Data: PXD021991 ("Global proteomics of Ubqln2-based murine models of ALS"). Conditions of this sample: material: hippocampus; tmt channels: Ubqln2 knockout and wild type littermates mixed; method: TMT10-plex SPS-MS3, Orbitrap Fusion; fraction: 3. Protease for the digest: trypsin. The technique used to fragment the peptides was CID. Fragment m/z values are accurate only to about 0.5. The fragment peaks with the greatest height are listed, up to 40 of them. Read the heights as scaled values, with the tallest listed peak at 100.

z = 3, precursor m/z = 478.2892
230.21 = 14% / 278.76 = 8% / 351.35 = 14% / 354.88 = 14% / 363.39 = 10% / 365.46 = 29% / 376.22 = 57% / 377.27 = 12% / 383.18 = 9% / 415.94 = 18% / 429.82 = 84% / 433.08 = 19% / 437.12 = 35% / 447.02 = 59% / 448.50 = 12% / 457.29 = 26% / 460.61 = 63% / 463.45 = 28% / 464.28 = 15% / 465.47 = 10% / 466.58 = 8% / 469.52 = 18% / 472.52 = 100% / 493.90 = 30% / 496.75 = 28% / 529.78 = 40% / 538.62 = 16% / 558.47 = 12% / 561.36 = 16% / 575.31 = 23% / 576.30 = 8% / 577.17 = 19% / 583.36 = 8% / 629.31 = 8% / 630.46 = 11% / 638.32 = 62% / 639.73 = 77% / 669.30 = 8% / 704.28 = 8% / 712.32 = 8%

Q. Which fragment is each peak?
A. 376.22 = y1 +K[TMT6plex], 447.02 = y2 +A, 575.31 = y3 +Q, 704.28 = y4 +E, 365.46 = b4(2+), 429.82 = b5(2+) +E, 493.90 = b6(2+) +Q, 529.78 = b7(2+) +A, 583.36 = b3-NH3, 472.52 = prec-H2O(3+), 377.27 = y1+i, 576.30 = y3+i

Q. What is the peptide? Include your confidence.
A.
  [TMT6plex]-RLTEEQAK[TMT6plex]	0.95

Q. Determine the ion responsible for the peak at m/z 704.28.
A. The identity of the m/z 704.28 peak is y4: the last 4 residues (EQAK), charge 1+.